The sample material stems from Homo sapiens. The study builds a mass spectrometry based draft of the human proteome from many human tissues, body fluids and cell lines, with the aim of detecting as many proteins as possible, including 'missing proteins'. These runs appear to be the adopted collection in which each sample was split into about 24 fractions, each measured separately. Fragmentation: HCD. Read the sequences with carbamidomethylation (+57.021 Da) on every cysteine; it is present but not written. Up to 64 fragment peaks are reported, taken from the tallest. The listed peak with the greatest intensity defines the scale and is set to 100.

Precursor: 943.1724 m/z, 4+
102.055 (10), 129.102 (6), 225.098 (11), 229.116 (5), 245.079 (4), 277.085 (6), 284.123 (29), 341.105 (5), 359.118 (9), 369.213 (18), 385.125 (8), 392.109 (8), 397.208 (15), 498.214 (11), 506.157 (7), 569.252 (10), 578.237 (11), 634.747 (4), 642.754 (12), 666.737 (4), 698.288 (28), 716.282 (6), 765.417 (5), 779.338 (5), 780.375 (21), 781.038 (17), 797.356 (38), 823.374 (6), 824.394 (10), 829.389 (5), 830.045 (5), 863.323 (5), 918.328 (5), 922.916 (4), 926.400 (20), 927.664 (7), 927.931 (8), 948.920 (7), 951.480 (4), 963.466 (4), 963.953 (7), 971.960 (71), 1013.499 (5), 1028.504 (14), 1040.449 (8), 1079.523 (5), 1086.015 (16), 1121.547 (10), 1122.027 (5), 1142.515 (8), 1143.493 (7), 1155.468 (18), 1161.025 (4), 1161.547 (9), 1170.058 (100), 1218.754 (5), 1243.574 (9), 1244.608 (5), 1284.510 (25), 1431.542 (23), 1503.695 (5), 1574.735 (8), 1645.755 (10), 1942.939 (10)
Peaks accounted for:
- 1142.515: y9
- 1503.695: y12 +DFV
- 1645.755: y14 +AA
- 823.374: y14(2+)
- 1942.939: y17 +PSL
- 971.960: y17(2+)
- 1028.504: y18(2+) +L
- 1086.015: y19(2+) +D
- 1121.547: y20(2+) +A
- 1170.058: y21(2+) +P
- 780.375: y21(3+)
- 1243.574: y22(2+) +M[+15.9949]
- 829.389: y22(3+)
- 225.098: b2 +SH
- 385.125: b3 +C
- 498.214: b4 +I
- 569.252: b5 +A
- 698.288: b6 +E
- 797.356: b7 +V
- 926.400: b8 +E
- 1040.449: b9 +N
- 1155.468: b10 +D
- 578.237: b10(2+)
- 1284.510: b11 +E
- 642.754: b11(2+)
- 1431.542: b12 +M[+15.9949]
- 716.282: b12(2+)
- 1161.547: y21-NH3(2+)
- 779.338: b7-H2O
- 229.116: int(EV)
- 277.085: int(EM[+15.9949])
- 284.123: int(PAD)
- 341.105: int(END-H2O)
- 359.118: int(END)
- 369.213: int(PSLA)
- 392.109: int(DEM[+15.9949])
- 397.208: int(PADL)
- 102.055: Imm-E
Possible identities: {"SHCIAEVENDEM[+15.9949]PADLPSLAADFVESKDVCKNY": "99%"}
PTMs: oxidation on M12
Molecular formula: C159H245N41O59S3
Share of listed intensity explained: 80%
Source protein: Albumin (ALB, P02768)
Protein positions: 311-343
Residues whose order the peaks leave open: S1-H2, P17-L19, D22-V24, E25-Y33